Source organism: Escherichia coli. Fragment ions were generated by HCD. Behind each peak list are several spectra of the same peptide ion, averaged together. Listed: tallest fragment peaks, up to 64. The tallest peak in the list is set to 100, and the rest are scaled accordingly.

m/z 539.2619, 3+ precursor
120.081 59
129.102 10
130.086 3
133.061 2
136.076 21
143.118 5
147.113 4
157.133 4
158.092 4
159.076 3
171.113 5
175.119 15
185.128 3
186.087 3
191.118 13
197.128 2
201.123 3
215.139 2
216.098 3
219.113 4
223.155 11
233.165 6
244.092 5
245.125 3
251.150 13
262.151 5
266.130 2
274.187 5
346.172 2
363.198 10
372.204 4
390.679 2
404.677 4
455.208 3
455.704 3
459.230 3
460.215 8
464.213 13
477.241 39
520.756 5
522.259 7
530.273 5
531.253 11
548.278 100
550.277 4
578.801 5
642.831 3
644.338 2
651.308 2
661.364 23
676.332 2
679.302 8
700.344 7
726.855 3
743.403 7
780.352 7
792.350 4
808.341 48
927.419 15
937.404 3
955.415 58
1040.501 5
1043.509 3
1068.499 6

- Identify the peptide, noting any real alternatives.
  YTREEEFIANTSR
ID confidence: high

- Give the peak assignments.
  175.119: y1, 262.151: y2, 363.198: y3, 477.241: y4, 548.278: y5, 661.364: y6, 676.332: y11++, 726.855: y12++, 679.302: b5, 808.341: b6, 404.677: b6++, 955.415: b7, 1068.499: b8, 158.092: y1-NH3, 245.125: y2-NH3, 346.172: y3-NH3, 459.230: y4-H2O, 460.215: y4-NH3, 530.273: y5-H2O, 531.253: y5-NH3, 266.130: y5-NH3++, 644.338: y6-NH3, 937.404: b7-H2O, 651.308: a5, 780.352: a6, 927.419: a7, 1040.501: a8, 157.133: int. IA-CO, 185.128: int. IA, 186.087: int. AN, 216.098: int. NT, 120.081: Imm-F, 136.076: Imm-Y

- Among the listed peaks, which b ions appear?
  b5, b6, b7 and b8.

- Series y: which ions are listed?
  y1, y2, y3, y4, y5, y6, y11 and y12.